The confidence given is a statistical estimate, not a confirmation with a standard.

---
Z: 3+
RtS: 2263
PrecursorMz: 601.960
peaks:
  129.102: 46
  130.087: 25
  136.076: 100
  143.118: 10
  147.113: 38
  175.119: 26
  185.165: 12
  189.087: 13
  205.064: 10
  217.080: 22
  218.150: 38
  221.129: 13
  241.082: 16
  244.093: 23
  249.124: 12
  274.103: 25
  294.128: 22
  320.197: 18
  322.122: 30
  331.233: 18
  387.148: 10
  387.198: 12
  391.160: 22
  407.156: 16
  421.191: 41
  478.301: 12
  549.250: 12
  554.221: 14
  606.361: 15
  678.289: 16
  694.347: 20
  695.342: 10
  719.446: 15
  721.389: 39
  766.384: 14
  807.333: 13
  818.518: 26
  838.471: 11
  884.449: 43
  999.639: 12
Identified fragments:
mz,ion
147.11,y1
218.15,y2
331.23,y3
478.30,y4
606.36,y5
721.39,y6
884.45,y7
322.12,b2
421.19,b3
549.25,b4
678.29,b5
807.33,b6
129.10,y1-H2O
130.09,y1-NH3
294.13,a2
244.09,internal-DQ
387.15,internal-QEE
391.16,internal-DQF
407.16,internal-YDQ
554.22,internal-YDQF
136.08,imm Y
Candidate: C(pam)FVQEEIYDQFIAK
Assignment confidence: moderate
Precursor neutral mass: 1802.858 Da

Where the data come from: Sample source (organism): Trichuris suis. For digestion, trypsin was used. The experiment used Q Exactive as its mass spectrometer.